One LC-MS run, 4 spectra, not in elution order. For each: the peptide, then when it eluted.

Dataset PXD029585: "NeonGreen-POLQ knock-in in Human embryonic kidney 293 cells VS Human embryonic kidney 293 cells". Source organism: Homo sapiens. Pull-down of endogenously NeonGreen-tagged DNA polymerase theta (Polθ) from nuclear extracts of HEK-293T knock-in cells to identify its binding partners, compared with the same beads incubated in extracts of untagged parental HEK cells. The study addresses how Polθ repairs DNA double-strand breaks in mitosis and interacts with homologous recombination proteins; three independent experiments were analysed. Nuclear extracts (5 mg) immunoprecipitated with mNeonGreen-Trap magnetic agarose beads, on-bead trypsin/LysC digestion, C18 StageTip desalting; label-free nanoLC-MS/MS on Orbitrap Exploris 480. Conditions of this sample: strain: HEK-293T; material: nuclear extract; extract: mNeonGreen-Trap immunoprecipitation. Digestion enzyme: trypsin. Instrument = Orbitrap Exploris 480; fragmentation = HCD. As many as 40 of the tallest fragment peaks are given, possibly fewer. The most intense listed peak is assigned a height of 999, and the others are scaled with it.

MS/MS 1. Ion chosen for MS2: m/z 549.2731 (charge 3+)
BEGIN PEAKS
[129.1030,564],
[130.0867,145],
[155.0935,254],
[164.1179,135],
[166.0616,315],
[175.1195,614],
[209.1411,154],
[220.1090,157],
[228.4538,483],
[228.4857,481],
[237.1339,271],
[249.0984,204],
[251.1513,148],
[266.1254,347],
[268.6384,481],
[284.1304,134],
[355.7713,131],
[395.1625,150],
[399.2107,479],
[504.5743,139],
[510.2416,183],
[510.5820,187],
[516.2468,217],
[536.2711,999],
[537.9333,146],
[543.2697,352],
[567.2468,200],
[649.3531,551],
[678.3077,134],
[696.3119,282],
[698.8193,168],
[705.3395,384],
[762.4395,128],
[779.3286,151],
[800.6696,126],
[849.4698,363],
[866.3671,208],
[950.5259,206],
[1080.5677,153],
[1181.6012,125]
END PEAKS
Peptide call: HQEATETSLLHSHR [almost certain, 99%]
Annotated peaks: y1 at 175.12, y3 at 399.21, y4 at 536.27, y4 2+ at 268.64, y5 at 649.35, y6 at 762.44, y7 at 849.47, y8 at 950.53, b2 at 266.13, b5 2+ at 284.13, b2-NH3 at 249.10, b7-H2O at 779.33, b8-H2O at 866.37, p-H2O 3+ at 543.27, internal-LH at 251.15
RT: 22.0 min

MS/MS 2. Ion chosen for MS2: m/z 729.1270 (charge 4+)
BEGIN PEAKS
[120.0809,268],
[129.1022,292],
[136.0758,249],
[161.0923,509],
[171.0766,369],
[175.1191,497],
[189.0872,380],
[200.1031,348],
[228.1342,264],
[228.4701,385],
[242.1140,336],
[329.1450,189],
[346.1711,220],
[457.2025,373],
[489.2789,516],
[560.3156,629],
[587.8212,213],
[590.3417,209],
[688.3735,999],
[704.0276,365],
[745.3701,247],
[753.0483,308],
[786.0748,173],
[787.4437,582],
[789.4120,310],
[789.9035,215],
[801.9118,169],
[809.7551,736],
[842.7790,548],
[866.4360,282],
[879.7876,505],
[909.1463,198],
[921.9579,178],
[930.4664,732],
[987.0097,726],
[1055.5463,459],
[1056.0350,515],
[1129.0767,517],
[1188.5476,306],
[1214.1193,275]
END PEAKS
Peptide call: TSAQVAVFHLQEIAEDELARDWTKR [almost certain, 99%]
Annotated peaks: y1 at 175.12, y4 at 590.34, y9 2+ at 587.82, y12 2+ at 745.37, y13 2+ at 801.91, y14 2+ at 866.44, y15 2+ at 930.47, y16 2+ at 987.01, y17 2+ at 1055.55, y17 3+ at 704.03, y18 2+ at 1129.08, y18 3+ at 753.05, y19 3+ at 786.07, y20 2+ at 1214.12, y20 3+ at 809.76, y21 3+ at 842.78, y23 3+ at 909.15, b2 at 189.09, y15-NH3 2+ at 921.96, b2-H2O at 171.08, b3-H2O at 242.11, a2 at 161.09, internal-AQ at 200.10, internal-QV at 228.13, immonium F at 120.08
RT: 80.4 min

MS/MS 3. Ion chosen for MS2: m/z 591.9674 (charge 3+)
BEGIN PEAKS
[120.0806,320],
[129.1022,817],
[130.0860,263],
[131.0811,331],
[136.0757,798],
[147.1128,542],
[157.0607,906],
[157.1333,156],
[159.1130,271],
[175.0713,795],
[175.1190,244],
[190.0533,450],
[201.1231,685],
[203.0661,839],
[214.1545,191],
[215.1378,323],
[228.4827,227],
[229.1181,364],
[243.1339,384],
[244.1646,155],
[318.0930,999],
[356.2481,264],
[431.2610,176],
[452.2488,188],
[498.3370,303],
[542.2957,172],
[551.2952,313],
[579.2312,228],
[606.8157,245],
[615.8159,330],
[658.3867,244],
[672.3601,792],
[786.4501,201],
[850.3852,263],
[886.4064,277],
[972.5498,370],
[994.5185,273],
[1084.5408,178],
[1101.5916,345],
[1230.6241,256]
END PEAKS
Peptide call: SDDILEEGEKNLGNIK [almost certain, 99%]
Annotated peaks: y1 at 147.11, y4 at 431.26, y6 at 658.39, y9 at 972.55, y10 at 1101.59, y10 2+ at 551.30, y11 at 1230.62, y11 2+ at 615.82, y12 2+ at 672.36, b2 at 203.07, b3 at 318.09, y1-H2O at 129.10, y1-NH3 at 130.09, y10-H2O 2+ at 542.30, y11-H2O 2+ at 606.82, a2 at 175.07, internal-DI-CO at 201.12, internal-LE-CO at 215.14, internal-DI at 229.12, internal-LE at 243.13
RT: 60.9 min

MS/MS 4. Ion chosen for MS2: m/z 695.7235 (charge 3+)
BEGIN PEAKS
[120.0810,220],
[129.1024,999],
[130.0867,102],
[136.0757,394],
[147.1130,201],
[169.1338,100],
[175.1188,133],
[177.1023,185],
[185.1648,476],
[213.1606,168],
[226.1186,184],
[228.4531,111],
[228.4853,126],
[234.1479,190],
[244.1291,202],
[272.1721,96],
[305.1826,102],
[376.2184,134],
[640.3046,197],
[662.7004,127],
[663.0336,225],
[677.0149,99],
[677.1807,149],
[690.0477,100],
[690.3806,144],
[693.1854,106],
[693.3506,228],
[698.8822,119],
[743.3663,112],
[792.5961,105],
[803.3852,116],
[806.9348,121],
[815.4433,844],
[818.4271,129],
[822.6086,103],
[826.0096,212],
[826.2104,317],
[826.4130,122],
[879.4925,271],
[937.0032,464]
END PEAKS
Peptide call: VLDKPSRLTEKELAEAASK [almost certain, 99%]
Annotated peaks: y1 at 147.11, y2 at 234.15, y3 at 305.18, y4 at 376.22, y8 at 818.43, y15 2+ at 815.44, y16 2+ at 879.49, y17 2+ at 937.00, y18 3+ at 662.70, b2 at 213.16, y1-H2O at 129.10, y1-NH3 at 130.09, y5-H2O 2+ at 244.13, y15-NH3 2+ at 806.93, b12-NH3 2+ at 690.38, a2 at 185.16, p-NH3 3+ at 690.05, y18 3+ 13C at 663.03
RT: 39.6 min